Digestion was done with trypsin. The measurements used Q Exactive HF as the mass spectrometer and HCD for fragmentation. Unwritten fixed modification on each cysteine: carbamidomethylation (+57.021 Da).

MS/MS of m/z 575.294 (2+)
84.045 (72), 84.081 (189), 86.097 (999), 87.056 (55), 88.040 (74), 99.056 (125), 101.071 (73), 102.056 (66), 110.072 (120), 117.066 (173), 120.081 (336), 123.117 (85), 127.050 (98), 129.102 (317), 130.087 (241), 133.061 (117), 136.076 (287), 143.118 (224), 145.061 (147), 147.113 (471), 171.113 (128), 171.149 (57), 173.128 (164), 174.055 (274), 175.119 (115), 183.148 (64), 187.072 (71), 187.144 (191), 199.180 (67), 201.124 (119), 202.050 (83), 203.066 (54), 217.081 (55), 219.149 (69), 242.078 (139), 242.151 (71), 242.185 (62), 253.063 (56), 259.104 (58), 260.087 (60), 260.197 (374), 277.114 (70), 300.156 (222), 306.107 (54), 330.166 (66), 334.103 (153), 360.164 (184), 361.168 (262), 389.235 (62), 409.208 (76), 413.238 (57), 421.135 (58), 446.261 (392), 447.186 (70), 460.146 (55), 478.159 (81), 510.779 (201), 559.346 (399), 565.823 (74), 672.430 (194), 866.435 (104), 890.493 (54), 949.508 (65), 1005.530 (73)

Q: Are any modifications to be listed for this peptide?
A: Yes. Mods: dioxidation on W4.

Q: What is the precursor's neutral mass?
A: 1148.573 Da, obtained as 2 × (m/z − 1.00728).

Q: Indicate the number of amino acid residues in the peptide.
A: The peptide has 10 residues.

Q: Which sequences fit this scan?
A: GSDW[Dioxidation]ILGELK (90%)

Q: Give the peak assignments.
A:
  84.05 imm E-H2O
  84.08 imm K-NH3
  86.10 imm L/I
  88.04 imm D
  102.06 imm E
  117.07 a_2
  127.05 b_2-H2O
  129.10 y_1-H2O
  130.09 y_1-NH3
  143.12 internal LG-CO
  145.06 b_2
  147.11 y_1
  171.11 internal LG
  187.07 internal GE
  203.07 internal SD
  242.08 b_3-H2O
  242.19 y_2-H2O
  260.09 b_3
  260.20 y_2
  300.16 internal LGE
  306.11 internal DW[Dioxidation]-CO
  334.10 internal DW[Dioxidation]
  413.24 internal ILGE
  421.14 internal SDW[Dioxidation]
  446.26 y_4
  447.19 internal DW[Dioxidation]I
  460.15 b_4-H2O
  478.16 b_4
  559.35 y_5
  672.43 y_6
  890.49 y_7
  1005.53 y_8

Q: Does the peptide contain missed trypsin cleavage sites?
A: It has none.

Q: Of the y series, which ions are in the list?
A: y1, y2, y4, y5, y6, y7 and y8.